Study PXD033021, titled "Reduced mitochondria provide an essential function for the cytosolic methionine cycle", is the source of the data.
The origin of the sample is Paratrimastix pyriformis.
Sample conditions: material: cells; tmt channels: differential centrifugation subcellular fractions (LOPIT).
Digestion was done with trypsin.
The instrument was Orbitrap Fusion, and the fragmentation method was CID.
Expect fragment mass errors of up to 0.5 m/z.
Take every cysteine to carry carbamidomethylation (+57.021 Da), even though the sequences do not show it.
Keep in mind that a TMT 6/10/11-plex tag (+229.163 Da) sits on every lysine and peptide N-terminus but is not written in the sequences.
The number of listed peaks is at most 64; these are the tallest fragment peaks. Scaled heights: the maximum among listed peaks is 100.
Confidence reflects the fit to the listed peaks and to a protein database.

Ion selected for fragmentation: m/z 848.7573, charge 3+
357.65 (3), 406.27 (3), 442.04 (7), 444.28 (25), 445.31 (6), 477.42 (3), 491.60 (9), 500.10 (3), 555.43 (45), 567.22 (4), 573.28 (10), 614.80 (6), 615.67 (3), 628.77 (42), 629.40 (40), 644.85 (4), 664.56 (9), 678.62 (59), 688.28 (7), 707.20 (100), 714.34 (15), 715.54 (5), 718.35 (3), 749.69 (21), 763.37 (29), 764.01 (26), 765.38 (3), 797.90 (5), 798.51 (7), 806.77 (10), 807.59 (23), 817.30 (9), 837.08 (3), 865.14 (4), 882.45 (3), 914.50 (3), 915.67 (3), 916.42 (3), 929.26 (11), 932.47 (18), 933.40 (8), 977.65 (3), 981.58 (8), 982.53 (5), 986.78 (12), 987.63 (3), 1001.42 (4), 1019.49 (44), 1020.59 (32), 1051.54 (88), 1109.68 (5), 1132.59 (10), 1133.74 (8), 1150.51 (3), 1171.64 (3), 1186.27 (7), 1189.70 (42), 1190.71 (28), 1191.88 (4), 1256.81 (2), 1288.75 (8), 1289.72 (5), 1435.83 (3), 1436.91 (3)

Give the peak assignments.
444.28  y4
573.28  y5 +E
688.28  y6 +D
817.30  y7 +E
932.47  y8 +D
1019.49  y9 +S
1132.59  y10 +I
1189.70  y11 +G
1288.75  y12 +V
644.85  y12++
1435.83  y13 +F
718.35  y13++
714.34  b4
406.27  b5++ +P
882.45  b6 +A
981.58  b7 +V
491.60  b7++
1109.68  b8 +Q
555.43  b8++
1256.81  b9 +F
628.77  b9++
678.62  b10++ +V
707.20  b11++ +G
763.37  b12++ +I
806.77  b13++ +S
929.26  b15++ +DE
986.78  b16++ +D
914.50  y8-H2O
1001.42  y9-H2O
977.65  b16-H2O++
445.31  y4 iso1
715.54  b4 iso1
933.40  y8 iso1
982.53  b7 iso1
1020.59  y9 iso1
1133.74  y10 iso1
1190.71  y11 iso1
1289.72  y12 iso1
1436.91  y13 iso1

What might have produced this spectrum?
AHEFPAVQFVGISDEDEPTAR
Confidence: 0.99
Other candidates: n/a

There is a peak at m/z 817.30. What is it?
What appears at m/z 817.30 is y7, namely the last 7 residues (EDEPTAR), charge 1+.

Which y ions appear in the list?
y4, y5, y6, y7, y8, y9, y10, y11, y12 and y13.

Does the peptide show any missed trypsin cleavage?
None.